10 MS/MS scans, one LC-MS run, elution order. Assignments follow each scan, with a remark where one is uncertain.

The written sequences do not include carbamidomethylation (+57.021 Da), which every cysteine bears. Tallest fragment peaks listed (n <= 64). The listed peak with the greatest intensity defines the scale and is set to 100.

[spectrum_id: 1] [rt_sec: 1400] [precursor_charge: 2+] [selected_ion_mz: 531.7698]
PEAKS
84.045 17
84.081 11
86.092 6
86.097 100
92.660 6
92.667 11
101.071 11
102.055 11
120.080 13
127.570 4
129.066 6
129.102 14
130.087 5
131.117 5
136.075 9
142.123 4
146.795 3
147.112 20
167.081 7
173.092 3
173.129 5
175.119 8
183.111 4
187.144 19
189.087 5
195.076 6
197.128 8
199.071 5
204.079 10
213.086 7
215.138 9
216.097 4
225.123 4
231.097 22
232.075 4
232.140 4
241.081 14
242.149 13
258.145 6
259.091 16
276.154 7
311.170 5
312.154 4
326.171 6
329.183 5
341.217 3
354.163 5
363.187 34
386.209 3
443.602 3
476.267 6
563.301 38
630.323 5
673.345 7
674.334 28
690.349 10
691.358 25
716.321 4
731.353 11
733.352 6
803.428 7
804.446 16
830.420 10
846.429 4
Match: EEIQSISEK, high, 99%
Labelled peaks:
147.112,y1
276.154,y2
363.187,y3
476.267,y4
563.301,y5
691.358,y6
804.446,y7
259.091,b2
129.102,y1-H2O
130.087,y1-NH3
258.145,y2-H2O
673.345,y6-H2O
674.334,y6-NH3
241.081,b2-H2O
354.163,b3-H2O
102.055,a1
231.097,a2
216.097,QS internal
242.149,IQ internal
311.170,IQS-H2O internal
329.183,IQS internal
84.045,Imm-E-H2O
84.081,Imm-K-NH3
86.097,Imm-L/I
101.071,Imm-Q

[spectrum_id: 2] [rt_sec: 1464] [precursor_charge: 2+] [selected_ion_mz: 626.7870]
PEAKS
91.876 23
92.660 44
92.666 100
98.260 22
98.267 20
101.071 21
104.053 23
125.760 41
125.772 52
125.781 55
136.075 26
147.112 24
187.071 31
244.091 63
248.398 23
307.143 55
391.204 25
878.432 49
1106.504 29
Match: GEGMSQAATICK, fairly high, 90%
Labelled peaks:
147.112,y1
307.143,y2
878.432,y8
187.071,b2
244.091,b3
101.071,Imm-Q
104.053,Imm-M

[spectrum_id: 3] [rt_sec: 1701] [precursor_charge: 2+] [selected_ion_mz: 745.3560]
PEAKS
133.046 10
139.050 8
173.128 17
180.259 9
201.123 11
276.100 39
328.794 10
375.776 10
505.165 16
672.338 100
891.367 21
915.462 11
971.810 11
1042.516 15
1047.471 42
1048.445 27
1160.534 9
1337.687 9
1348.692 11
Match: SISCQEIPGQQSR, medium, 70%
Labelled peaks:
672.338,y6
1042.516,y9
201.123,b2
173.128,a2

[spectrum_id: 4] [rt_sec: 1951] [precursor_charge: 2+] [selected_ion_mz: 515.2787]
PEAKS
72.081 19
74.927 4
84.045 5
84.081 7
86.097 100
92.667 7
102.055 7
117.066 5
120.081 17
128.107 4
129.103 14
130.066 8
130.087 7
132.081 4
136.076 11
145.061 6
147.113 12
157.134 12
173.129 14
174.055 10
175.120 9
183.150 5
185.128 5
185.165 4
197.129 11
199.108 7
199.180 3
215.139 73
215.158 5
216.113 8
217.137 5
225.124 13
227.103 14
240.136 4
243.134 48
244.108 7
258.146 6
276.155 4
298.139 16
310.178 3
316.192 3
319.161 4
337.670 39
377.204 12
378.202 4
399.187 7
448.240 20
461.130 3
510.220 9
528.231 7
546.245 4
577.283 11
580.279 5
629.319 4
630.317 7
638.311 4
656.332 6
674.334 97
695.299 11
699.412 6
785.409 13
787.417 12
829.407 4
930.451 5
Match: ELIPEATEK, high, 99%
Labelled peaks:
147.113,y1
276.155,y2
377.204,y3
448.240,y4
577.283,y5
674.334,y6
337.670,y6^2
787.417,y7
243.134,b2
129.103,y1-H2O
130.087,y1-NH3
258.146,y2-H2O
216.113,y4-NH3^2
656.332,y6-H2O
225.124,b2-H2O
102.055,a1
215.139,a2
199.108,PE-CO internal
227.103,PE internal
298.139,PEA internal
399.187,PEAT internal
528.231,PEATE internal
84.045,Imm-E-H2O
84.081,Imm-K-NH3
86.097,Imm-L/I

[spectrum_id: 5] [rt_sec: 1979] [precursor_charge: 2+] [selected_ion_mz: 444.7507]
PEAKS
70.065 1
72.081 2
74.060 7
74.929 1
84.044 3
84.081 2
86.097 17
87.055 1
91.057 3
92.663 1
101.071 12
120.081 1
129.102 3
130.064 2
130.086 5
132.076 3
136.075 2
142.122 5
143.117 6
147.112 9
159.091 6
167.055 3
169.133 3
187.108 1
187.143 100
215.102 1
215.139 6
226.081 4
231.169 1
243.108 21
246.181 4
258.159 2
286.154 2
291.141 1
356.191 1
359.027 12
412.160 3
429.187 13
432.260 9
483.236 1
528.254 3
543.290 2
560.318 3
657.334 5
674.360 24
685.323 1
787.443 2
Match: TINQWVK, high, 99%
Labelled peaks:
147.112,y1
246.181,y2
432.260,y3
560.318,y4
674.360,y5
787.443,y6
215.139,b2
129.102,y1-H2O
130.086,y1-NH3
543.290,y4-NH3
657.334,y5-NH3
74.060,a1
187.143,a2
243.108,NQ internal
258.159,WV-CO internal
286.154,WV internal
356.191,INQ internal
429.187,NQW internal
528.254,NQWV internal
72.081,Imm-V
84.044,Imm-Q-NH3
84.081,Imm-K-NH3
86.097,Imm-L/I
87.055,Imm-N
101.071,Imm-Q
159.091,Imm-W

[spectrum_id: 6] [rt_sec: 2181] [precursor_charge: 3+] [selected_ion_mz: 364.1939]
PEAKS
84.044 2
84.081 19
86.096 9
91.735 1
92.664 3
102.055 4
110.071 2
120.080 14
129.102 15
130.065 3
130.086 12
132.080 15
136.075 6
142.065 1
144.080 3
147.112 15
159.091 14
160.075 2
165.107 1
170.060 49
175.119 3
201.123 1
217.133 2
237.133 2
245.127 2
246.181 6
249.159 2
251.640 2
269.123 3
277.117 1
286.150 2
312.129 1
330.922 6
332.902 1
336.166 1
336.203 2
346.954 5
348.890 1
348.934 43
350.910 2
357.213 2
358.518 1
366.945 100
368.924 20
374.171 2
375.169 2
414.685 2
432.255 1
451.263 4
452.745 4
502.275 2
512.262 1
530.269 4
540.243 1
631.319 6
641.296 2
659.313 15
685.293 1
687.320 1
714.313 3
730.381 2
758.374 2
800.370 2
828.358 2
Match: MLREEKER, fairly high, 90%
Labelled peaks:
175.119,y1
432.255,y3
245.127,b2
201.123,b3^2
530.269,b4
659.313,b5
286.150,y2-H2O
512.262,b4-H2O
641.296,b5-H2O
217.133,a2
502.275,a4
631.319,a5
358.518,precursor-NH3^3
84.044,Imm-E-H2O
84.081,Imm-K-NH3
86.096,Imm-L/I
102.055,Imm-E

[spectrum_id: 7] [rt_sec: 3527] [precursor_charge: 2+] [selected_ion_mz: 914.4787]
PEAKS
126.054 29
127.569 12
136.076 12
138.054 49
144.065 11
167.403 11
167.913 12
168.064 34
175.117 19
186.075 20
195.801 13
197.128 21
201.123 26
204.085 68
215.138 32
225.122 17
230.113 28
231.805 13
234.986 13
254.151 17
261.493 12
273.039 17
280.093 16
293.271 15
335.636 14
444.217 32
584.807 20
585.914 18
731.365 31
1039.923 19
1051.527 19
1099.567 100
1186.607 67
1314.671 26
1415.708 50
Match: unassigned

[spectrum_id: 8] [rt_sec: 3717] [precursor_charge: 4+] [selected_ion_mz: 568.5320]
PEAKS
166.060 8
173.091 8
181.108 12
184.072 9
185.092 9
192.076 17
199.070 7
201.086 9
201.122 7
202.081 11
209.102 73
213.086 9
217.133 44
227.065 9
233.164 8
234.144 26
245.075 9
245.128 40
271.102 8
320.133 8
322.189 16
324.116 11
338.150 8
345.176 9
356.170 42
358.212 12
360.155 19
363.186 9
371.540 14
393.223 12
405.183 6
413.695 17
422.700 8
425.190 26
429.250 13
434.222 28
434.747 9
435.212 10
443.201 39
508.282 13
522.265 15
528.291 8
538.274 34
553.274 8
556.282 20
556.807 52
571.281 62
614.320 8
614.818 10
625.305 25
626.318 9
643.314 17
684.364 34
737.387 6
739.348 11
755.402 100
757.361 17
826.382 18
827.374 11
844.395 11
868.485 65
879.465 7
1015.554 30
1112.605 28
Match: AHFSISNSAEDPFIAIHAESK, high, 99%
Labelled peaks:
234.144,y2
363.186,y3
434.222,y4
571.281,y5
684.364,y6
755.402,y7
868.485,y8
434.747,y8^2
1015.554,y9
508.282,y9^2
1112.605,y10
556.807,y10^2
371.540,y10^3
614.320,y11^2
209.102,b2
356.170,b3
443.201,b4
556.282,b5
643.314,b6
757.361,b7
844.395,b8
422.700,b8^2
345.176,y3-H2O
173.091,y3-H2O^2
553.274,y5-H2O
737.387,y7-H2O
425.190,b4-H2O
538.274,b5-H2O
625.305,b6-H2O
739.348,b7-H2O
826.382,b8-H2O
413.695,b8-H2O^2
181.108,a2
528.291,a5
184.072,SN-H2O internal
185.092,DP-CO internal
201.086,AE internal
201.122,SI internal
202.081,SN internal
213.086,DP internal
217.133,PF-CO internal
227.065,ED-H2O internal
245.075,ED internal
245.128,PF internal
322.189,AIH internal
358.212,PFI internal
360.155,DPF internal
393.223,AIHA internal
429.250,PFIA internal
614.818,y11^2 isotope

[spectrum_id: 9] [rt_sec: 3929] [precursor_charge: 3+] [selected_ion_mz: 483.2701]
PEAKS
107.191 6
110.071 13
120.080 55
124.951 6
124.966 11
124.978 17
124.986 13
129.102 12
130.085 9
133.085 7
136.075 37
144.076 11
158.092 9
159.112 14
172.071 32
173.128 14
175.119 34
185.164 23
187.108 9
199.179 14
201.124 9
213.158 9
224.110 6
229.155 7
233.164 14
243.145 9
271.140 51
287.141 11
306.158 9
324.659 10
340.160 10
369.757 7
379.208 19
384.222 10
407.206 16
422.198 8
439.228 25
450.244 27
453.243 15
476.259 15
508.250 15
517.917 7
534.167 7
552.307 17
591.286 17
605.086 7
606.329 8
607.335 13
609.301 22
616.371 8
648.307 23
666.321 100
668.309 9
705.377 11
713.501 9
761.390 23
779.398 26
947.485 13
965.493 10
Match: NGVLVSVLGTTTMR, high, 99%
Labelled peaks:
175.119,y1
306.158,y2
407.206,y3
508.250,y4
609.301,y5
666.321,y6
779.398,y7
965.493,y9
172.071,b2
271.140,b3
384.222,b4
158.092,y1-NH3
591.286,y5-H2O
648.307,y6-H2O
324.659,y6-H2O^2
761.390,y7-H2O
947.485,y9-H2O
552.307,b6-H2O
144.076,a2
243.145,a3
159.112,VS-CO internal
185.164,VL-CO internal
187.108,VS internal
213.158,VL internal

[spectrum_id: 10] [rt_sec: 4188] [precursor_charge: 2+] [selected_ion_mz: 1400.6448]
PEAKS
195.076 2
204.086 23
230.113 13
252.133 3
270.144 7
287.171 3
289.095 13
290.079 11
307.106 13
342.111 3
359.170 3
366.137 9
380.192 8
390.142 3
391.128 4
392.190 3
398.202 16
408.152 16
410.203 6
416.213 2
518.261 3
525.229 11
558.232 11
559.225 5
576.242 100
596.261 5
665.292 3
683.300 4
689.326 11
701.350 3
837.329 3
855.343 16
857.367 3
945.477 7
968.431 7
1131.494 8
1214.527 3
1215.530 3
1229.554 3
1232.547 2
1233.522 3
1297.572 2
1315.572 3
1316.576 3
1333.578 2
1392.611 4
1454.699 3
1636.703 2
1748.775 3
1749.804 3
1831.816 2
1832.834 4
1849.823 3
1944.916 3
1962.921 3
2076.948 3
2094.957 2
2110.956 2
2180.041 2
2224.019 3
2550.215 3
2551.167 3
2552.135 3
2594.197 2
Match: no peptide assigned

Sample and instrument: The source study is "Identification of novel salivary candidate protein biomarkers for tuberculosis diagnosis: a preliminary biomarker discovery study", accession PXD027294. Derived from Homo sapiens. The sample: material: saliva. Protein digestion was performed with trypsin. Instrument used: Q Exactive. Fragmentation used: HCD.